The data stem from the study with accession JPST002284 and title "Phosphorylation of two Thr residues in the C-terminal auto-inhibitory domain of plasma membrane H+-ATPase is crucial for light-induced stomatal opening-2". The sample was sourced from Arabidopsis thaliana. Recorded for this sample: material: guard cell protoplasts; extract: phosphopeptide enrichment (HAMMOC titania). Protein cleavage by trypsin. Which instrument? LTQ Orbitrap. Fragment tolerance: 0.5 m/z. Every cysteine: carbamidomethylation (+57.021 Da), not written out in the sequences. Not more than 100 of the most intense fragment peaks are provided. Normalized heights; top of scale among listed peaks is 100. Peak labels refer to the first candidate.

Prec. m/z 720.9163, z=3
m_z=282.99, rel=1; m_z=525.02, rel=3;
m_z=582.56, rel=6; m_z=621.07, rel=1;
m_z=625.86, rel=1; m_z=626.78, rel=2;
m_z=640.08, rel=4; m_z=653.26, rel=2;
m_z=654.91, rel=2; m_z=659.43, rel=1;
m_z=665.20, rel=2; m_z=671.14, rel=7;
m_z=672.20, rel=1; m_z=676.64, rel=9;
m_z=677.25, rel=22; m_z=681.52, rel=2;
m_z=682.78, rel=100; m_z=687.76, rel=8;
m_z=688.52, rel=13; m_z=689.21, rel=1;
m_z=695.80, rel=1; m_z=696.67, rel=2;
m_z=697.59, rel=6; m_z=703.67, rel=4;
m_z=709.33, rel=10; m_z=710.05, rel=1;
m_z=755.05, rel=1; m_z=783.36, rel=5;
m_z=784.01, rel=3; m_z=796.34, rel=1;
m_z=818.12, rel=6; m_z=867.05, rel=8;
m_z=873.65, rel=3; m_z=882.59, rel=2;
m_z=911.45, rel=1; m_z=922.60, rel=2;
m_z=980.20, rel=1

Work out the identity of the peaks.
681.52: y6+, 525.02: y9++ +HDD, 582.56: y10++ +D, 640.08: y11++ +D, 697.59: y12++ +D, 783.36: y14++ +GD, 867.05: y15++ +S[Phospho], 682.78: b12++

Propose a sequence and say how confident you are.
QGNES[Phospho]GDDDDHDDGNYTAR, probability 0.99

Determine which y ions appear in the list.
y6, y9, y10, y11, y12, y14 and y15.

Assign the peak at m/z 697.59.
The peak at m/z 697.59 is y12++: the last 12 residues (DDDHDDGNYTAR), charge 2+.

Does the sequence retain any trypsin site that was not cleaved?
No missed sites.

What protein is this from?
(thale cress) hypothetical protein (AXX17_At2g42290, A0A178W0N5), residues 163 to 181; the same sequence is also encoded elsewhere (other genes: 1).